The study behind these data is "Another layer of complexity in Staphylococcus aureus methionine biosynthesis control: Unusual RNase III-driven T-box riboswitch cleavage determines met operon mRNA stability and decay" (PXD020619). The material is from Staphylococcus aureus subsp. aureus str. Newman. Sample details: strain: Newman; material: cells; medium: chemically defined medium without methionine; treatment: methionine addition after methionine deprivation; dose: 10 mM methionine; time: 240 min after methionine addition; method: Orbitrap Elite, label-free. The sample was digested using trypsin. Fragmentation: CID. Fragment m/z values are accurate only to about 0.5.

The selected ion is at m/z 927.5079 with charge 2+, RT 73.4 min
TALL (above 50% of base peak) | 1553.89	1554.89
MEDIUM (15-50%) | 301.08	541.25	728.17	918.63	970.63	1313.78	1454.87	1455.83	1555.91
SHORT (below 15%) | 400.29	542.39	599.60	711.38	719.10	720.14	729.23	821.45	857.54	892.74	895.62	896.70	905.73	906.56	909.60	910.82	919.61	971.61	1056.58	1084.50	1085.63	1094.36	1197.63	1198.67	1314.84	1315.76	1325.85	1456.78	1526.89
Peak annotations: b14 1553.89; b14 M+1 1554.89; b4 541.25; y13 1313.78; b13(2+) 728.17; y3 301.08; b13 M+1 1455.83; b13 1454.87; b9 970.63; precursor-H2O(2+) 918.63; y13 M+1 1314.84; b11 1197.63; b10 1084.50; b11(2+) 599.60; y4 400.29; b8 857.54; b13-H2O(2+) 719.10; b6-H2O 711.38; b4 M+1 542.39; b10 M+1 1085.63; b12 1325.85; b9 M+1 971.61; a10 1056.58
Possible peptides:
1. (+57.02)-RVIDSTGALNLQEVPGK (confidence 55%)
2. RVID(+57.02)STGALNLQEVPGK (confidence 10%)
The fragments leave the site open.
Precursor neutral mass: 1853.001 Da